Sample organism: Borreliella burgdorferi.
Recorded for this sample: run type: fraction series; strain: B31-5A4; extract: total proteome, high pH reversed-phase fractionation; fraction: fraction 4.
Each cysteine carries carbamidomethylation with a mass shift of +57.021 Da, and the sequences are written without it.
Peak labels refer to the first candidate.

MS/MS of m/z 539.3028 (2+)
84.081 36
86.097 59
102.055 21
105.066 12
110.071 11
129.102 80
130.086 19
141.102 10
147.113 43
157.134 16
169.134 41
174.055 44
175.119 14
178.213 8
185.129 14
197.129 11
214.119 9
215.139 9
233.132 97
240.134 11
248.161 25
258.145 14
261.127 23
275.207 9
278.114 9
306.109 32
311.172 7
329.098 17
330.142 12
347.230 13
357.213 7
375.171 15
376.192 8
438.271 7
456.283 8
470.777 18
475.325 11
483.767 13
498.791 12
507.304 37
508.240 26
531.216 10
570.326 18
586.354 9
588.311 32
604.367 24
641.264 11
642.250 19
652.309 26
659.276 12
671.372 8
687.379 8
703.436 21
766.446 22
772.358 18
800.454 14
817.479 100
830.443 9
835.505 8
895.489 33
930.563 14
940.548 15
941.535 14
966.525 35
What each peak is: 147.113 (y1 +K), 248.161 (y2 +T), 347.230 (y3 +V), 475.325 (y4 +K), 604.367 (y5 +E), 703.436 (y6 +V), 817.479 (y7 +N), 930.563 (y8 +I), 261.127 (b2 +M(ox)I), 375.171 (b3 +N), 830.443 (b7), 129.102 (y1-H2O), 130.086 (y1-NH3), 586.354 (y5-H2O), 800.454 (y7-NH3), 197.129 (b2-CH4SO), 311.172 (b3-CH4SO), 766.446 (b7-CH4SO), 233.132 (a2), 507.304 (precursor-CH4SO++), 357.213 (int VEK), 456.283 (int VEKV), 84.081 (Imm-K-NH3), 86.097 (Imm-L/I), 102.055 (Imm-E)
Peptide: M(ox)INVEKVTK, 0.99
Elemental formula: C46H84N12O15S
Mass error: +1.0 ppm
Share of listed intensity explained: 53%
Neutral mass: 1076.591 Da
Order taken from the database: none